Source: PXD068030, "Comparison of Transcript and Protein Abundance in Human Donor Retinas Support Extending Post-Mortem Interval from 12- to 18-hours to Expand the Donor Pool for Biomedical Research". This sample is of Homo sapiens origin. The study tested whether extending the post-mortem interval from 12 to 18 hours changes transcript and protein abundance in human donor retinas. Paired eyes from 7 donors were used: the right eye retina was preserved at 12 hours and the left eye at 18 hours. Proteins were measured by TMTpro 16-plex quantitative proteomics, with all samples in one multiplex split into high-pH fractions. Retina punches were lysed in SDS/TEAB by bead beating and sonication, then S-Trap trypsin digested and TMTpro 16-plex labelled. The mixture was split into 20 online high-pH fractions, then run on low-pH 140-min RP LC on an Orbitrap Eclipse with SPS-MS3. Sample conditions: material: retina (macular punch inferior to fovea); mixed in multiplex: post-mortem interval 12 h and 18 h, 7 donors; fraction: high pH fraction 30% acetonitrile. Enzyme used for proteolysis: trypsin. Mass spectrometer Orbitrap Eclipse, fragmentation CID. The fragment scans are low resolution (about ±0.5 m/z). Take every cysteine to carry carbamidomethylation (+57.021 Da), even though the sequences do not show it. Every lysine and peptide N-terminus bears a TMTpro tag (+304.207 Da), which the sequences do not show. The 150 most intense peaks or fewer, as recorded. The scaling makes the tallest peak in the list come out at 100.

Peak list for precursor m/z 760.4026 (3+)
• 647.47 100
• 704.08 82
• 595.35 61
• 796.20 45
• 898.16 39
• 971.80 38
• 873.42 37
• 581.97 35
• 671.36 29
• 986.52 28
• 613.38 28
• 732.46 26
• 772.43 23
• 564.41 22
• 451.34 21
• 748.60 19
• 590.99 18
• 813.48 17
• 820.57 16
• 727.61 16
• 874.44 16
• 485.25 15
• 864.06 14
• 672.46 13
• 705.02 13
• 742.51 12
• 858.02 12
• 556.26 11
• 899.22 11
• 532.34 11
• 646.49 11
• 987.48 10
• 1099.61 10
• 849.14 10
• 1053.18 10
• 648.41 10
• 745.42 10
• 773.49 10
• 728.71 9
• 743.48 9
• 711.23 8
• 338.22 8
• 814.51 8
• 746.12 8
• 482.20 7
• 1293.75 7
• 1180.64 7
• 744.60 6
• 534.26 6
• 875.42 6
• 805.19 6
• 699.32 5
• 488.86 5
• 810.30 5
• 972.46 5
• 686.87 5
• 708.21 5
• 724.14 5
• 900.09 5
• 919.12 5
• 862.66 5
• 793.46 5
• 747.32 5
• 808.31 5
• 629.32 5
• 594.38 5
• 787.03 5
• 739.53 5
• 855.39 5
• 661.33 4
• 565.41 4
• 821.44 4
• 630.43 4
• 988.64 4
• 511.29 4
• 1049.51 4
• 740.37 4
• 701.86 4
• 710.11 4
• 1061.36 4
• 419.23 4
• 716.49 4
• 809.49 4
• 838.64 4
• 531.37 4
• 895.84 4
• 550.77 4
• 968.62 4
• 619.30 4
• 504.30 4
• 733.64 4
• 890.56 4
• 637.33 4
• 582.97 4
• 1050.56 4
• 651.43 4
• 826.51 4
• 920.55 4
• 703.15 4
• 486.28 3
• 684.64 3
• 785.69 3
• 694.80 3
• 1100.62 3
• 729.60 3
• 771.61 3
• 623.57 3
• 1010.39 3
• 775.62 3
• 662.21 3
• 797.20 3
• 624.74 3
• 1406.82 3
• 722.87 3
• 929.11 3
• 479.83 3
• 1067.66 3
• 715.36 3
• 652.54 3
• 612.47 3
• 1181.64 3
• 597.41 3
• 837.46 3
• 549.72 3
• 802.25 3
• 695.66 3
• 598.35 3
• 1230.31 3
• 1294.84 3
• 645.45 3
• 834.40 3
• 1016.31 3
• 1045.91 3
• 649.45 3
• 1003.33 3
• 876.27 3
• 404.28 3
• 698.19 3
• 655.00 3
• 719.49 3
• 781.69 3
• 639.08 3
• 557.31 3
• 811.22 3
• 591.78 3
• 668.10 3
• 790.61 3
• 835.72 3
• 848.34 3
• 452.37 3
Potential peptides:
#1 ILDSSCSLLITTDAFYR (confidence 99%)
Mods: only the fixed ones | Precursor error: +0.9 ppm | Explained intensity: 49% | Bonds covered: 13 of 16 | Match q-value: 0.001 | Protein match: Acetyl-coenzyme A synthetase, cytoplasmic (ACSS2, Q9NR19) | Protein positions: 203-219 | Protein's organism: Homo sapiens | Precursor neutral mass: 2278.186 Da | Residues the ladder does not order: I1-L2, C6-S7
Explained peaks: 647.47 [b9++]; 704.08 [b10++]; 796.20 [b12-H2O++]; 898.16 [b14++]; 971.80 [b15++]; 873.42 [y7]; 581.97 [b8-H2O++]; 671.36 [y5]; 986.52 [y8]; 772.43 [y6]; 590.99 [b8++]; 820.57 [b5]; 874.44 [y7 M+1]; 485.25 [y3]; 672.46 [y5 M+1]; 556.26 [y4]; 646.49 [b3]; 987.48 [y8 M+1]; 1099.61 [y9]; 1053.18 [b16++]; 745.42 [b11-H2O++]; 773.49 [y6 M+1]; 338.22 [y2]; 1293.75 [b9]; 1180.64 [b8]; 855.39 [y7-H2O]; 821.44 [b5 M+1]; 1049.51 [b7-H2O]; 531.37 [b2]; 486.28 [y3 M+1]; 1100.62 [y9 M+1]; 1406.82 [b10]; 1067.66 [b7]; 1181.64 [b8 M+1]; 1294.84 [b9 M+1]; 557.31 [y4 M+1]